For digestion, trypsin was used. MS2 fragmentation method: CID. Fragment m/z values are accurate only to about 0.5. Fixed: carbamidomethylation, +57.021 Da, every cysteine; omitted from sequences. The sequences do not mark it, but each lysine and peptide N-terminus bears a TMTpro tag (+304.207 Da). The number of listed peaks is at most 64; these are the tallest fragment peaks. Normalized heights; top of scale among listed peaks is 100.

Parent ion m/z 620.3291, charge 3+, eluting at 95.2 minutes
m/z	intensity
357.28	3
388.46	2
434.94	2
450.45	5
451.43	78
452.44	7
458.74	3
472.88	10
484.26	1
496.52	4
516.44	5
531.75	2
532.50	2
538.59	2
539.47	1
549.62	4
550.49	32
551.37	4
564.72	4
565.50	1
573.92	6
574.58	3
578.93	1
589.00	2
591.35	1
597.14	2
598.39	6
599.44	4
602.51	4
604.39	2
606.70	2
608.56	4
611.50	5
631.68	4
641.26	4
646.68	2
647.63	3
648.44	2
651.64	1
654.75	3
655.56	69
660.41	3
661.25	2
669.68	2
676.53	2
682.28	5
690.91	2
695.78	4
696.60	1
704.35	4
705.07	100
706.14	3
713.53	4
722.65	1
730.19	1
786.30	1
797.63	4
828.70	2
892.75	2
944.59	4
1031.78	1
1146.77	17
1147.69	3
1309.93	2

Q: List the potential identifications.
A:
1. TEFDFSDYVK: 0.99

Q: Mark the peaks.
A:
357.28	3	y3++
388.46	2	?
434.94	2	?
450.45	5	?
451.43	78	y1
452.44	7	y1 13C
458.74	3	?
472.88	10	b5++
484.26	1	?
496.52	4	?
516.44	5	b6++
531.75	2	?
532.50	2	?
538.59	2	?
539.47	1	?
549.62	4	?
550.49	32	y2
551.37	4	y2 13C
564.72	4	?
565.50	1	?
573.92	6	b7++
574.58	3	?
578.93	1	?
589.00	2	?
591.35	1	?
597.14	2	?
598.39	6	?
599.44	4	?
602.51	4	?
604.39	2	?
606.70	2	?
608.56	4	?
611.50	5	?
631.68	4	?
641.26	4	?
646.68	2	?
647.63	3	?
648.44	2	?
651.64	1	?
654.75	3	?
655.56	69	b8++
660.41	3	?
661.25	2	?
669.68	2	?
676.53	2	?
682.28	5	b3
690.91	2	?
695.78	4	?
696.60	1	?
704.35	4	?
705.07	100	b9++
706.14	3	?
713.53	4	y3
722.65	1	?
730.19	1	?
786.30	1	?
797.63	4	b4
828.70	2	?
892.75	2	?
944.59	4	b5
1031.78	1	?
1146.77	17	b7
1147.69	3	b7 13C
1309.93	2	?

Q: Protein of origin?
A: Integrin alpha-L (ITGAL, P20701), residues 204 to 213.

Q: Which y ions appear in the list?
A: y1, y2 and y3.

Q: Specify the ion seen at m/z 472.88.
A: You are looking at b5++ at m/z 472.88, which corresponds to the first 5 residues (TEFDF), charge 2+.

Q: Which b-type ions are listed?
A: b3, b4, b5, b6, b7, b8 and b9.